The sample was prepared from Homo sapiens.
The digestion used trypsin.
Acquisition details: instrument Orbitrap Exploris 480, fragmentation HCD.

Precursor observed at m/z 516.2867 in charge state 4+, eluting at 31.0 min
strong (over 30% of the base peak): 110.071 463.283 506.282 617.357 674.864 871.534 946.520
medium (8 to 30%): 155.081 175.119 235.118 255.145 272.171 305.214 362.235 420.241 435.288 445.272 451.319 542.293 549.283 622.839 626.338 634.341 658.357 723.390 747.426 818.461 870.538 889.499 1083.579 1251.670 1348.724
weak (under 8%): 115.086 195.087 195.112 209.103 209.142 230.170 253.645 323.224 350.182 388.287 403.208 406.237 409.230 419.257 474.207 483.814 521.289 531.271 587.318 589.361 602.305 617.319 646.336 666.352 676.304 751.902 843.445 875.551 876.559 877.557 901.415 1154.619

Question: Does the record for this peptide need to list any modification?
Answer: Modified: yes (a TMTpro tag on the N-terminus).

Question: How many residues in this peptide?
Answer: It contains 18 residues.

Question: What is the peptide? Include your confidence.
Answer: (+304.21)-GTPGPPPAHGAALQPHPR
Confidence: 0.99

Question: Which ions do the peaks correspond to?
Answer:
- y1, 175.12
- y2, 272.17
- y3, 409.23
- y4, 506.28
- y4²⁺, 253.65
- y5, 634.34
- y6, 747.43
- y7, 818.46
- y8, 889.50
- y9, 946.52
- y10, 1083.58
- y10²⁺, 542.29
- y11, 1154.62
- y12, 1251.67
- y12²⁺, 626.34
- y13, 1348.72
- y13²⁺, 674.86
- y14²⁺, 723.39
- y15²⁺, 751.90
- b1, 362.24
- b2, 463.28
- b4, 617.36
- b10²⁺, 587.32
- b11²⁺, 622.84
- b12²⁺, 658.36
- y2-NH3, 255.15
- y5-NH3, 617.32
- y13-NH3²⁺, 666.35
- b2-H2O, 445.27
- a2, 435.29
- a4, 589.36
- internal PG, 155.08
- internal HG, 195.09
- internal PP, 195.11
- internal AH, 209.10
- internal PH, 235.12
- internal PPAH, 403.21
- H immonium, 110.07
- tag ion, 305.21

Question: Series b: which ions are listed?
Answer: b1, b2, b4, b10, b11 and b12.

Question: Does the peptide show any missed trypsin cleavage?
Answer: It has none.

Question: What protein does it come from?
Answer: Thyroid receptor-interacting protein 6 (TRIP6, Q15654), residues 26 to 43.

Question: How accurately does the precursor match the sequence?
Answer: Computed m/z 516.2871, giving -0.8 ppm error.